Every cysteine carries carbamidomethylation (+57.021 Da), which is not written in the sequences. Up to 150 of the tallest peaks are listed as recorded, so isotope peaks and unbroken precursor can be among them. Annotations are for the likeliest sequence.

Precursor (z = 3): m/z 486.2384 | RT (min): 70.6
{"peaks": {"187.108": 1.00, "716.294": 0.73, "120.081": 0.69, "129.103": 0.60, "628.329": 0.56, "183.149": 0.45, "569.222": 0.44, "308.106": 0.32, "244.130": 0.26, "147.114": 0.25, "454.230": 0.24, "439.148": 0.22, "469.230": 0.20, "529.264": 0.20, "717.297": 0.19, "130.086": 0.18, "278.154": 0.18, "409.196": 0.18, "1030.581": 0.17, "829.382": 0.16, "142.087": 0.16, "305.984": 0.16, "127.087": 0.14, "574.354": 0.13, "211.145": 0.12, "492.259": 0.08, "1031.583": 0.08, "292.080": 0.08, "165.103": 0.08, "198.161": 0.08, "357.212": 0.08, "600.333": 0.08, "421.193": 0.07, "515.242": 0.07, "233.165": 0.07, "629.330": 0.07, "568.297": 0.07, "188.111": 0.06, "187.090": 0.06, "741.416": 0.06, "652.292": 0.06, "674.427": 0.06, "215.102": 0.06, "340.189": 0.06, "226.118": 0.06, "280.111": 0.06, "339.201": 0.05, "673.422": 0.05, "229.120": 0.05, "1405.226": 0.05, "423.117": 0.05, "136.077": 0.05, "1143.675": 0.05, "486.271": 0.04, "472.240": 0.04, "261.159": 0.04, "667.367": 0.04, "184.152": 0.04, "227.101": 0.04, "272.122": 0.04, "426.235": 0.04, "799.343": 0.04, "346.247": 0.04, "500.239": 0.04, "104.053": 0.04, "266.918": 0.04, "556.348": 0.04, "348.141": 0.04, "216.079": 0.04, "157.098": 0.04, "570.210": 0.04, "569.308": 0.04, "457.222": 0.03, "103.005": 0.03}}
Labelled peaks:
- 147.11: y1 +K
- 278.15: y2 +M
- 409.20: y3 +M
- 569.22: y4 +C
- 716.29: y5 +F
- 829.38: y6 +I
- 244.13: b2 +KD
- 357.21: b3 +I
- 472.24: b4 +D
- 529.26: b5 +G
- 628.33: b6 +V
- 741.42: b7 +I
- 129.10: y1-H2O
- 130.09: y1-NH3
- 226.12: b2-H2O
- 227.10: b2-NH3
- 339.20: b3-H2O
- 340.19: b3-NH3
- 454.23: b4-H2O
- 600.33: a6
- 157.10: int. GV
- 229.12: int. DI
- 233.17: int. IF-CO
- 261.16: int. IF
- 272.12: int. DGV
- 280.11: int. FC-CO
- 292.08: int. CM
- 308.11: int. FC
- 421.19: int. IFC
- 423.12: int. CMM
- 439.15: int. FCM
- 104.05: Imm-M
- 120.08: Imm-F
- 629.33: b6 iso1
- 717.30: y5 iso1
Best match: KDIDGVIFCMMK
Confidence: 99%
PTMs: only the fixed ones | Monoisotopic mass: 1455.6924 Da | Bonds covered: 10 of 11 | Species: Clostridioides difficile | Neutral mass: 1455.693 Da | Residues whose order the peaks leave open: K1-D2

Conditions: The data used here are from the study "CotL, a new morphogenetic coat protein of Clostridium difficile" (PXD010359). Taxon: Clostridioides difficile 630. Sample details: strain: 630; material: spores; extract: total spore proteins, urea 8 M. The digesting enzyme was trypsin. MS instrument: Q Exactive HF | fragmentation: HCD.